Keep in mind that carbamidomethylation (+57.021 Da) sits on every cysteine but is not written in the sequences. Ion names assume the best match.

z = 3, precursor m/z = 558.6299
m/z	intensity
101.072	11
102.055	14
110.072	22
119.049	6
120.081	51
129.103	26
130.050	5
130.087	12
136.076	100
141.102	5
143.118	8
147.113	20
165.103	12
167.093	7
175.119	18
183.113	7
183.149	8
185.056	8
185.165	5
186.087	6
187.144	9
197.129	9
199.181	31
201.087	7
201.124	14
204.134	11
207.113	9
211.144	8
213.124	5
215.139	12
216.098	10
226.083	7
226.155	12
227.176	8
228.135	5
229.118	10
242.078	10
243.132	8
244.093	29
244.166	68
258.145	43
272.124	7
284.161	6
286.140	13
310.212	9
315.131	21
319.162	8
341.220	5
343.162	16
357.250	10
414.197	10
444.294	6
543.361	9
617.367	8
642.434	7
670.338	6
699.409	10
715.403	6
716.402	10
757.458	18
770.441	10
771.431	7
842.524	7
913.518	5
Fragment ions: 102.055 imm. E, 129.103 y1-H2O, 130.087 y1-NH3, 136.076 imm. Y, 147.113 y1, 199.181 a2, 226.155 y2-H2O, 227.176 b2, 244.166 y2, 272.124 int. AEA, 310.212 int. VIP, 315.131 int. NEA, 341.220 b3, 343.162 int. NEV, 357.250 y3, 414.197 int. ANEV, 670.338 b6, 699.409 y6, 770.441 y7
Top hit: LINEAEAYANEVIPK
Confidence: confident
PTMs: none
Precursor mass error: +0.4 ppm
Explained intensity: 44%
Bonds covered: 8 of 14
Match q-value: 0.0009
Order not shown by the fragments: E4-E6, A7-Y8, N10-V12
Likely co-fragmented peptide: DSGVDVVVGLR (2+), giving 175.119 y1, 444.294 y4, 543.361 y5, 642.434 y6, 757.458 y7

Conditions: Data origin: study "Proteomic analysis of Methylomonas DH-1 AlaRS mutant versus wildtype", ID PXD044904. Species of origin: Methylomonas sp. Conditions of this sample: strain: DH-1; material: cells; medium: nitrate mineral salts medium with 20% methane. The proteins underwent trypsin digestion. Peptides were fragmented with HCD and the spectra were recorded on Q Exactive Plus.